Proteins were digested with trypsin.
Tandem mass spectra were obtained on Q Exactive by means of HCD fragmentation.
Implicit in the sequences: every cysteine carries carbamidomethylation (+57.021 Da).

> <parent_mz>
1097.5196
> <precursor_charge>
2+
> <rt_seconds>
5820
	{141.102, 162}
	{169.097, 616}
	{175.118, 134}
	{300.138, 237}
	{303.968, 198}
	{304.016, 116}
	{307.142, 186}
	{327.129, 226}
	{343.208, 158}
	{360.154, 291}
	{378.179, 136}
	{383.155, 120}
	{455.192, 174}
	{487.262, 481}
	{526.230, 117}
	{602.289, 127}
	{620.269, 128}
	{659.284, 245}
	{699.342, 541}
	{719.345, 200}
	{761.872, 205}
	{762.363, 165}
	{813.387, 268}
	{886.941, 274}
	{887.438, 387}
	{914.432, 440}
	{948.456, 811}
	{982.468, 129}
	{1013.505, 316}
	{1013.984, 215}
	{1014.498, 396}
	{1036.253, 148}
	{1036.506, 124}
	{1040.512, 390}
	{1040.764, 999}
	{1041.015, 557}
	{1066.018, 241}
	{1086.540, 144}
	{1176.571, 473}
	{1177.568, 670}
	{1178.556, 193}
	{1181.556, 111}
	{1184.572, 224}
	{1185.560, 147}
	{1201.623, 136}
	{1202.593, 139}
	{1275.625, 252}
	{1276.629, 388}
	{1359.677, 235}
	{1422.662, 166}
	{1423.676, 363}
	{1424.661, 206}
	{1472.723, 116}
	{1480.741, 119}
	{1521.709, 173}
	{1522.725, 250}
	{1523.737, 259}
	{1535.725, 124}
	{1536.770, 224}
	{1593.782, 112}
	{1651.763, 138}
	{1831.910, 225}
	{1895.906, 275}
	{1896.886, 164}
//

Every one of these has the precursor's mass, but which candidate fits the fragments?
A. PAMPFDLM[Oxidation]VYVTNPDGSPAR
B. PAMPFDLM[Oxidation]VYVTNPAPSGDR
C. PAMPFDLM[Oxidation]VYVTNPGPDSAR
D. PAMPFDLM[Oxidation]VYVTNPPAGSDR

Option: A; peptide: PAMPFDLM[Oxidation]VYVTNPDGSPAR.

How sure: high
Fragment matches: y1 (175.118) | y3 (343.208) | y5 (487.262) | y6 (602.289) | y7 (699.342) | y8 (813.387) | y9 (914.432) | y10 (1013.505) | y11 (1176.571) | y12 (1275.625) | y13 (1422.662) | y14 (1535.725) | b2 (169.097) | b3 (300.138) | b6 (659.284) | b10 (1181.556) | a2 (141.102) | internal NPD (327.129) | internal PFD (360.154) | internal PFDLM[Oxidation]V (719.345) | y11+i (1177.568) | y12+i (1276.629)